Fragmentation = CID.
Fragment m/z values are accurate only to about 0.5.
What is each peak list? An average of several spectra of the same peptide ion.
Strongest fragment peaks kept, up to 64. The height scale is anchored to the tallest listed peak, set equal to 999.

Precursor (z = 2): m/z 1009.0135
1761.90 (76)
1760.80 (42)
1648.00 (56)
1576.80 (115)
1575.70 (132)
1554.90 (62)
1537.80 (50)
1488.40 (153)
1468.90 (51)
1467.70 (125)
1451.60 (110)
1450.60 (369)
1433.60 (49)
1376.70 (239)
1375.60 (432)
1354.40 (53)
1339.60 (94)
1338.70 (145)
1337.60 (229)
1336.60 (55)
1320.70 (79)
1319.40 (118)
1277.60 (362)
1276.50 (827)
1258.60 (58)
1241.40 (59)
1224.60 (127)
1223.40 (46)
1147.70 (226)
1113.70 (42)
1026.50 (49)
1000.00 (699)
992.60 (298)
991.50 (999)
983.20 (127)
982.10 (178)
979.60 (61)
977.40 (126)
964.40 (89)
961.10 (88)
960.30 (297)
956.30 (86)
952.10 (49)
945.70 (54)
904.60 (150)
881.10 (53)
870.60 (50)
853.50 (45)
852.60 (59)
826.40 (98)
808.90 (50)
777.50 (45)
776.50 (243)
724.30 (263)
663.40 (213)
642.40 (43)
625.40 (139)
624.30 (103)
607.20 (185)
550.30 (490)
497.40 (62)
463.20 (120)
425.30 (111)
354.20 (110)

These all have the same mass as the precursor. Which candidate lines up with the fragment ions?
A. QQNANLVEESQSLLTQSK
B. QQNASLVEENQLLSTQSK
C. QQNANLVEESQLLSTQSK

Best fit: B
b and y ions matched: 12 for A, 19 for B and 16 for C.

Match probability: 0.99
Labelled peaks:
| m/z | ion |
|---|---|
| 354.20 | b3-NH3 |
| 425.30 | b4-NH3 |
| 463.20 | y4 |
| 550.30 | y5 |
| 624.30 | b6-H2O |
| 625.40 | b6-NH3 |
| 642.40 | b6 |
| 663.40 | y6 |
| 724.30 | b7-NH3 |
| 776.50 | y7 |
| 777.50 | y7 M+1 |
| 852.60 | b8-H2O |
| 870.60 | b8 |
| 881.10 | y16++ |
| 904.60 | y8 |
| 1000.00 | prec-H2O++ |
| 1113.70 | b10 |
| 1147.70 | y10 |
| 1223.40 | b11-H2O |
| 1224.60 | b11-NH3 |
| 1241.40 | b11 |
| 1258.60 | y11-H2O |
| 1276.50 | y11 |
| 1277.60 | y11 M+1 |
| 1336.60 | b12-H2O |
| 1337.60 | b12-NH3 |
| 1338.70 | b12-NH3 M+1 |
| 1375.60 | y12 |
| 1376.70 | y12 M+1 |
| 1450.60 | b13-NH3 |
| 1451.60 | b13-NH3 M+1 |
| 1467.70 | b13 |
| 1537.80 | b14-NH3 |
| 1554.90 | b14 |
| 1575.70 | y14 |
| 1576.80 | y14 M+1 |
| 1760.80 | y16 |